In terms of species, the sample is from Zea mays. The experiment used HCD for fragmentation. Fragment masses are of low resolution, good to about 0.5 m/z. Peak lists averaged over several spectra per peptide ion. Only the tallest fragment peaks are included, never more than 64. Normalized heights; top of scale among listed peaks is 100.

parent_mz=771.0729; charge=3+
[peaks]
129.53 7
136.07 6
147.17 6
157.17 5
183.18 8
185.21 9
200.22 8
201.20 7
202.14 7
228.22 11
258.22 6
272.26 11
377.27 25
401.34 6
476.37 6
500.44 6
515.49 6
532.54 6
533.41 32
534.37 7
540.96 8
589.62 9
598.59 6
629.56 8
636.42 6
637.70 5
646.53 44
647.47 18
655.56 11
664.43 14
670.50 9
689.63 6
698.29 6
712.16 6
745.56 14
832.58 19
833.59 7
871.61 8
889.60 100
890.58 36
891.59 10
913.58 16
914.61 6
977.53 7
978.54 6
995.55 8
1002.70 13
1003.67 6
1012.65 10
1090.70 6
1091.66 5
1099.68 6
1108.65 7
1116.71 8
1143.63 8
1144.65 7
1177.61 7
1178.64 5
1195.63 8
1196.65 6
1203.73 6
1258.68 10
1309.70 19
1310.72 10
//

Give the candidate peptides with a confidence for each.
LNNGQHPFSLSNIGSVLGVTEK (0.99)

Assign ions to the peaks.
y(1) = 147.17, a(2) = 200.22, b(2) = 228.22, y(2)-H2O = 258.22, y(3) = 377.27, y(4) = 476.37, y(5) = 533.41, y(5) isotope = 534.37, b(11)-H2O^2 = 589.62, b(11)^2 = 598.59, a(6) = 636.42, y(6) = 646.53, y(6) isotope = 647.47, b(12)^2 = 655.56, b(6) = 664.43, b(13)^2 = 712.16, y(7) = 745.56, y(8) = 832.58, y(9)-H2O = 871.61, y(9) = 889.60, y(9) isotope = 890.58, b(9)-H2O = 977.53, b(9) = 995.55, y(10) = 1002.70, y(10) isotope = 1003.67, b(10) = 1108.65, y(11) = 1116.71, b(11) = 1195.63, b(11) isotope = 1196.65, y(12) = 1203.73, b(12) = 1309.70, b(12) isotope = 1310.72

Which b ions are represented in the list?
b2, b6, b9, b10, b11, b12 and b13.

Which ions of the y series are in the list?
y1, y3, y4, y5, y6, y7, y8, y9, y10, y11 and y12.

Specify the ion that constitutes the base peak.
m/z 889.60 is assigned as y(9), that is, the last 9 residues (GSVLGVTEK), charge 1+.

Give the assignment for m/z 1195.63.
Identity of m/z 1195.63: b(11) - the first 11 residues (LNNGQHPFSLS), charge 1+.